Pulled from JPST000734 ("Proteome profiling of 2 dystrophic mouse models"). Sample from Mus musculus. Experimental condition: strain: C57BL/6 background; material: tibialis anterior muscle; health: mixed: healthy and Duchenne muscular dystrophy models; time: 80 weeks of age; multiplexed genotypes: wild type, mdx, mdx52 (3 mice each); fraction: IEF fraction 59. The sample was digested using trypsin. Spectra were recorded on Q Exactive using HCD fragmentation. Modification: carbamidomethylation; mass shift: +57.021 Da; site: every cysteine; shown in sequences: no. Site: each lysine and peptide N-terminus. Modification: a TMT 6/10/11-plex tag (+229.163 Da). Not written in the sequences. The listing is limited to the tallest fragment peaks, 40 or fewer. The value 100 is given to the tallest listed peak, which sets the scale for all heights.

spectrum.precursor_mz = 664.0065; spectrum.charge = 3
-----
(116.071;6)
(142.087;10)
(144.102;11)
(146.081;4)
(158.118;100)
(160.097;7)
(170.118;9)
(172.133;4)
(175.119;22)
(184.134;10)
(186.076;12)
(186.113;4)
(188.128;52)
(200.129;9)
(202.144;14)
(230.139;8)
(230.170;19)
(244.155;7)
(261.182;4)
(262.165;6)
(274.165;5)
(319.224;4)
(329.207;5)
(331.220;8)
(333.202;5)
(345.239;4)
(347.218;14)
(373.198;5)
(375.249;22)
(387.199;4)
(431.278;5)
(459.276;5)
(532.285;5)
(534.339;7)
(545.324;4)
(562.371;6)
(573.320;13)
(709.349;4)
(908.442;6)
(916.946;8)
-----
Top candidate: TQNPEESCKAPDR
Confidence: 90%
Molecular formula: C76[13C]8H138N22[15N]2O29S; Theoretical neutral mass: 1988.9991 Da; Error: -0.7 ppm; Intensity explained: 20%; Species: Mus musculus; Stretches of unproven order: P4-A10, P11-D12
Matched peaks: y1 175.12; intact tag 230.17; b1 331.22; y3 387.20; a2 431.28; b2 459.28; a3 545.32; b3 573.32; y10 2+ 709.35; b12 2+ 908.44